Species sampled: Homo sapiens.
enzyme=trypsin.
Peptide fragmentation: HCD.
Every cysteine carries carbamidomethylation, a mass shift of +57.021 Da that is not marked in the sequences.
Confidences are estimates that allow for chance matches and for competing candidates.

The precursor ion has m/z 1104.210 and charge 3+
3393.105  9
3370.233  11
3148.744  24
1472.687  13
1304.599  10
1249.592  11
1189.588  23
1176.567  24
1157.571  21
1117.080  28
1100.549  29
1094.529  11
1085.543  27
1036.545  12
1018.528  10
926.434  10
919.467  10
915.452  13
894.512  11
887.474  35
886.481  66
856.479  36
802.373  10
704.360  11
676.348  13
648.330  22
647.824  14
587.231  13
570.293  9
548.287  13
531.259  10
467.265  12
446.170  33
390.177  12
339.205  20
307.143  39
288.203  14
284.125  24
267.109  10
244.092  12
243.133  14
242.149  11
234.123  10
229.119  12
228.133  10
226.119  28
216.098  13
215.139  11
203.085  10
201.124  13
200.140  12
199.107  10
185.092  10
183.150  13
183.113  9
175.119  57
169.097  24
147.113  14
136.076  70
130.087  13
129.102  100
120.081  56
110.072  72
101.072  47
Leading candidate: MAQDLKDIIEHLNTSGAPADTSDPLQQICK selected as M+1
Est. probability: 90%
Molecular formula: C139H229N39O50S2; Bonds covered: 15 of 29; From protein: Nuclear pore glycoprotein p62 (NUP62, P37198); Residues: 447-476; Measured neutral mass: 3309.608 Da (M+1 peak); Residues whose order the peaks leave open: M1-A2, Q3-D4, L5-D7, I9-E10, N13-A17, P18-A19, T21-D23, P24-L25, Q27-I28
Annotation: 147.113 is y1; 307.143 is y2; 548.287 is y4; 676.348 is y5; 886.481 is y7; 1189.588 is y10; 1304.599 is y11; 1472.687 is y13; 203.085 is b2; 446.170 is b4; 802.373 is b7; 915.452 is b8; 1157.571 is b10; 647.824 is b11²⁺; 704.360 is b12²⁺; 919.467 is b17²⁺; 129.102 is y1-H2O; 130.087 is y1-NH3; 531.259 is y4-NH3; 570.293 is b10-H2O²⁺; 216.098 is int SGA; 226.119 is int GAP; 284.125 is int PAD; 339.205 is int PLQ; 467.265 is int PLQQ; 587.231 is int PADTSD; 101.072 is immonium Q; 110.072 is immonium H; 648.330 is b11²⁺ iso1